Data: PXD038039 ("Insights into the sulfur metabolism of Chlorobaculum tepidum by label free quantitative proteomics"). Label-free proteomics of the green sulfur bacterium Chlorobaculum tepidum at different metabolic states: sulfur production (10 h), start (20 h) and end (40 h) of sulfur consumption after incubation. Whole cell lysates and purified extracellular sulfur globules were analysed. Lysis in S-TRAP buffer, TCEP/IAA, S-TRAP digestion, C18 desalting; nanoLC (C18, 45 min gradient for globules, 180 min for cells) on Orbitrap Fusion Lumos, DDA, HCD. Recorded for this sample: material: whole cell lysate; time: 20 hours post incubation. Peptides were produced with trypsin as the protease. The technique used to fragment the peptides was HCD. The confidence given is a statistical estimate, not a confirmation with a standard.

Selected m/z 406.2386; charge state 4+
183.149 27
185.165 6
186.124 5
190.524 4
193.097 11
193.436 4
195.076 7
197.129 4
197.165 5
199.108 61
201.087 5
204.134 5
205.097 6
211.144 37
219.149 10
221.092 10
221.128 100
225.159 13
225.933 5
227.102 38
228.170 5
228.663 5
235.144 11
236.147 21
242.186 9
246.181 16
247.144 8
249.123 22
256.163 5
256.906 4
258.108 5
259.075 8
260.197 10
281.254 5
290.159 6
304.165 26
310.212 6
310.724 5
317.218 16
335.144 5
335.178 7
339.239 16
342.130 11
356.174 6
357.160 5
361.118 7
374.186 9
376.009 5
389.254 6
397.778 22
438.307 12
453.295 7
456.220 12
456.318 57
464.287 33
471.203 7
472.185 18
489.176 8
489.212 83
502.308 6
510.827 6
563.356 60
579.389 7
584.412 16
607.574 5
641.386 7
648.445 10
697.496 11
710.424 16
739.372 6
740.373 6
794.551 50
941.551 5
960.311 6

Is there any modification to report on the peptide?
None.

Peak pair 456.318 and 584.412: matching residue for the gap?
The observed gap, 128.094, agrees with the residue mass of lysine (K), 128.095.

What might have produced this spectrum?
KMNDLPEPLKPLVK
Conf.: firm

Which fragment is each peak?
y2-H2O (228.170) | y4^2+ (228.663) | y2 (246.181) | int PLV (310.212) | int PLK (339.239) | b3-H2O (356.174) | b3-NH3 (357.160) | int MND (361.118) | b3 (374.186) | y7^2+ (397.778) | y4-H2O (438.307) | y8-H2O^2+ (453.295) | y4 (456.318) | b4-H2O (471.203) | b4-NH3 (472.185) | b4 (489.212) | y9-NH3^2+ (502.308) | y9^2+ (510.827) | y5 (584.412) | int PLKPLV (648.445) | y6 (697.496) | y7 (794.551)
Probably mixed in: TFVFGLK (2+, m/z 406.24): b2 (249.123) | y2 (260.197) | y3 (317.218) | y4 (464.287) | y5 (563.356) | y6 (710.424)